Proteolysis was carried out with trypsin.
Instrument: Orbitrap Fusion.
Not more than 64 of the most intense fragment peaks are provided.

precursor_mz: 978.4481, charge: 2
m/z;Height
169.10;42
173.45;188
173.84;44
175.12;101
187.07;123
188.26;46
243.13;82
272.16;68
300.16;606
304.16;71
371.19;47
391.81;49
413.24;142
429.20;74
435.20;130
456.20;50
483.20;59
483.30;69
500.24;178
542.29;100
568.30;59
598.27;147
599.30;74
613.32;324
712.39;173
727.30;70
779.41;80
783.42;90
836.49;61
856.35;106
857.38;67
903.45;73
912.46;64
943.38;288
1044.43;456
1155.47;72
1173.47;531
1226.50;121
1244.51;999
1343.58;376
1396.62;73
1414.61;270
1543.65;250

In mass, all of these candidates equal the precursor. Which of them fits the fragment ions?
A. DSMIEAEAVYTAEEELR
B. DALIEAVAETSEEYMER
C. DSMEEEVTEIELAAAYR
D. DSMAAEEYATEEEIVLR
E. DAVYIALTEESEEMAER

B; DALIEAVAETSEEYMER.

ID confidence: almost certain
Matched peaks: 175.12 y1, 187.07 b2, 243.13 int IE, 272.16 a3, 300.16 b3, 304.16 y2, 371.19 int EAVA, 413.24 b4, 435.20 y3, 542.29 b5, 598.27 y4, 613.32 b6, 712.39 b7, 727.30 y5, 783.42 b8, 856.35 y6, 912.46 b9, 943.38 y7, 1044.43 y8, 1155.47 y9-H2O, 1173.47 y9, 1226.50 y10-H2O, 1244.51 y10, 1343.58 y11, 1396.62 y12-H2O, 1414.61 y12, 1543.65 y13